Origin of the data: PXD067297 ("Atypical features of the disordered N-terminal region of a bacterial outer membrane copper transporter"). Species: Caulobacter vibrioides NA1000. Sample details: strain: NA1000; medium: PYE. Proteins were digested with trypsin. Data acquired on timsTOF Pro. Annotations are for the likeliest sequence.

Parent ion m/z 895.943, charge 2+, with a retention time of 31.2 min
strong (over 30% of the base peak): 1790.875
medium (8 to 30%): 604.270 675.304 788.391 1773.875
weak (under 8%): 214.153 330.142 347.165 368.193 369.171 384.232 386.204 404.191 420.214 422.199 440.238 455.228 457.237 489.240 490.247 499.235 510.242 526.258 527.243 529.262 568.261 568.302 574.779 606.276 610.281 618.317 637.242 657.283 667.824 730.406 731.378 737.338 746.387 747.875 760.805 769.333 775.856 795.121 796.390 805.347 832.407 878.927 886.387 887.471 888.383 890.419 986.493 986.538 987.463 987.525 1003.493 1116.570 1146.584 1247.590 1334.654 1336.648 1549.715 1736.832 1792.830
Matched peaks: 347.17: y3 +N[Deamidated]GR; 489.24: y5 +AA; 604.27: y6 +D; 675.30: y7 +A; 788.39: y8 +I; 887.47: y9 +V; 986.54: y10 +V; 1247.59: y12 +TC[Carbamidomethyl]; 1334.65: y13 +S; 667.82: y13++; 1549.72: y16 +GSA; 386.20: b4; 457.24: b5 +A; 805.35: b8 +STC[Carbamidomethyl]; 1003.49: b10 +VV; 1116.57: b11 +I; 330.14: y3-NH3; 657.28: y7-H2O; 368.19: b4-H2O; 369.17: b4-NH3; 526.26: b6-H2O; 527.24: b6-NH3; 214.15: a2; 1790.88: parent
Match: QIGSASTC[Carbamidomethyl]VVIADAAN[Deamidated]GR - 0.90
Mods: carbamidomethylation on C8 and deamidation on N16; Monoisotopic mass: 1789.8629 Da; Cleavages seen: 11 of 17; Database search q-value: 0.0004; Protein match: Lipoprotein (CCNA_02379, A0A0H3CBX8); Location: 42-59; Taxon: Caulobacter vibrioides